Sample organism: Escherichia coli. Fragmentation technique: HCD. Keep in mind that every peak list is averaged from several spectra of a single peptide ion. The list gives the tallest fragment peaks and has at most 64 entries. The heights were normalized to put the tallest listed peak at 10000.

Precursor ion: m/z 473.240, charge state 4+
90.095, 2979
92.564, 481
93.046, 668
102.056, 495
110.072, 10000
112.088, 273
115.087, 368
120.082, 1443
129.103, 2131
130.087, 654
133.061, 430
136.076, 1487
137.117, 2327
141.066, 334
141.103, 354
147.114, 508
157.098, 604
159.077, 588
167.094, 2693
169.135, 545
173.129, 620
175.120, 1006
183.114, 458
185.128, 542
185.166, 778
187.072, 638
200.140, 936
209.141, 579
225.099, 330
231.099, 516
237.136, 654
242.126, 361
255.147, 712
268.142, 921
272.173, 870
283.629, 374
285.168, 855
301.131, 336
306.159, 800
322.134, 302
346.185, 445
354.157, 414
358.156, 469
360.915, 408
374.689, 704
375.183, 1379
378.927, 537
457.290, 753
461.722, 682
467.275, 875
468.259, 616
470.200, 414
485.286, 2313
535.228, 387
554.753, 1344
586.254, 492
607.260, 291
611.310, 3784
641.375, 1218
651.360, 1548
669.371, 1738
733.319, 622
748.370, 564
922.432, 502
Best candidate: QRLSPSLGESSHHVCPR (0.99)
Explained intensity: 58%
Protein: Ribonuclease E (rne, P21513)
Location: 390-406
Residues whose order the peaks leave open: Q1-R2, L3-S4, P5-S6, G8-E9, H13-V14
Annotation:
90.095, 2979 ?
92.564, 481 ?
93.046, 668 ?
102.056, 495 Imm-E
110.072, 10000 Imm-H
112.088, 273 Imm-R-NH3
115.087, 368 ?
120.082, 1443 ?
129.103, 2131 ?
130.087, 654 ?
133.061, 430 ?
136.076, 1487 ?
137.117, 2327 ?
141.066, 334 ?
141.103, 354 ?
147.114, 508 ?
157.098, 604 ?
159.077, 588 int. GE-CO
167.094, 2693 ?
169.135, 545 ?
173.129, 620 ?
175.120, 1006 y1+
183.114, 458 ?
185.128, 542 ?
185.166, 778 ?
187.072, 638 int. GE
200.140, 936 ?
209.141, 579 int. HV-CO
225.099, 330 int. SH
231.099, 516 ?
237.136, 654 int. HV
242.126, 361 ?
255.147, 712 y2-NH3+
268.142, 921 b2-NH3+
272.173, 870 y2+
283.629, 374 ?
285.168, 855 b2+
301.131, 336 ?
306.159, 800 y5++
322.134, 302 ?
346.185, 445 ?
354.157, 414 ?
358.156, 469 y3-NH3+
360.915, 408 ?
374.689, 704 y6++
375.183, 1379 y3+
378.927, 537 ?
457.290, 753 a4+
461.722, 682 y8++
467.275, 875 b4-H2O+
468.259, 616 b4-NH3+
470.200, 414 ?
485.286, 2313 b4+
535.228, 387 ?
554.753, 1344 y10++
586.254, 492 ?
607.260, 291 ?
611.310, 3784 y5+
641.375, 1218 a6+
651.360, 1548 b6-H2O+
669.371, 1738 b6+
733.319, 622 ?
748.370, 564 y6+
922.432, 502 y8+